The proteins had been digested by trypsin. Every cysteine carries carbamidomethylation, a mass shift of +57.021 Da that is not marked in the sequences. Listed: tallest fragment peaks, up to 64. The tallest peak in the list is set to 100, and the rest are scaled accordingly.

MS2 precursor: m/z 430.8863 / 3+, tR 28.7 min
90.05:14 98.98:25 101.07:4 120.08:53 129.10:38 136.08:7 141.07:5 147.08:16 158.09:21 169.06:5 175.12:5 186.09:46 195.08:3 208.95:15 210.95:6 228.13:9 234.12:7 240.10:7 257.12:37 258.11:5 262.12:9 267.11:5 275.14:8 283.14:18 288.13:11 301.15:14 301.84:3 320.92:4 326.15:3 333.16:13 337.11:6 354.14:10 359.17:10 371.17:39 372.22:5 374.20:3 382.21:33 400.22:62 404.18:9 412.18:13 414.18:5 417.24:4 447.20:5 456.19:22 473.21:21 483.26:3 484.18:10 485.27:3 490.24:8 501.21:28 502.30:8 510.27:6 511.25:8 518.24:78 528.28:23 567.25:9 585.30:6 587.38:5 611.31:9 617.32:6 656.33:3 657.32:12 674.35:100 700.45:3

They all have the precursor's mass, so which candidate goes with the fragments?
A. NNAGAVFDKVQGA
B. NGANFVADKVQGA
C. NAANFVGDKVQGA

Option: C; peptide: NAANFVGDKVQGA. Matches among the b and y ions: 6 for A, 6 for B and 11 for C.

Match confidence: 0.99
Fragment annotation:
| m/z | ion |
|---|---|
| 90.05 | y1 |
| 101.07 | Imm-Q |
| 120.08 | Imm-F |
| 147.08 | y2 |
| 158.09 | a2 |
| 169.06 | b2-NH3 |
| 186.09 | b2 |
| 228.13 | int(VQ) |
| 234.12 | int(NF-CO) |
| 240.10 | b3-NH3 |
| 257.12 | b3 |
| 258.11 | y3-NH3 |
| 262.12 | int(NF) |
| 275.14 | y3 |
| 301.15 | int(GDK) |
| 333.16 | int(ANF) |
| 354.14 | b4-NH3 |
| 371.17 | b4 |
| 374.20 | y4 |
| 400.22 | int(VGDK) |
| 485.27 | y5-NH3 |
| 490.24 | a5 |
| 501.21 | b5-NH3 |
| 502.30 | y5 |
| 518.24 | b5 |
| 617.32 | y6 |
| 656.33 | y7-H2O |
| 657.32 | y7-NH3 |
| 674.35 | y7 |